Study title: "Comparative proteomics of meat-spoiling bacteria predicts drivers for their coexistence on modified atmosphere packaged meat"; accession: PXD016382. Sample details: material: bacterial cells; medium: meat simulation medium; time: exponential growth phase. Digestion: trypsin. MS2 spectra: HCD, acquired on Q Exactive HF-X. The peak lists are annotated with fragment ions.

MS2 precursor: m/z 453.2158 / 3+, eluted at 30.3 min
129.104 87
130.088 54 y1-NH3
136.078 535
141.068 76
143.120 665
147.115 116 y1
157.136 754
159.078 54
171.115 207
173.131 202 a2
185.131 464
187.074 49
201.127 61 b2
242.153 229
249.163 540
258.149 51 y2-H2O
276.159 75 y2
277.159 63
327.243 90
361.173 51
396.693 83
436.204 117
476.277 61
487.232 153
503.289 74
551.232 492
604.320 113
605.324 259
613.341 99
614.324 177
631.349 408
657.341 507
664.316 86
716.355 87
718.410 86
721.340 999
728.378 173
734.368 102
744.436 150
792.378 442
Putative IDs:
1) SLSSDDFSDKEK (prob. 0.90)
Modified residues: none; Molecular formula: C56H88N14O25; Share of listed intensity explained: 6%; Measured neutral mass: 1356.626 Da; Order not shown by the fragments: S1-L2, S3-K10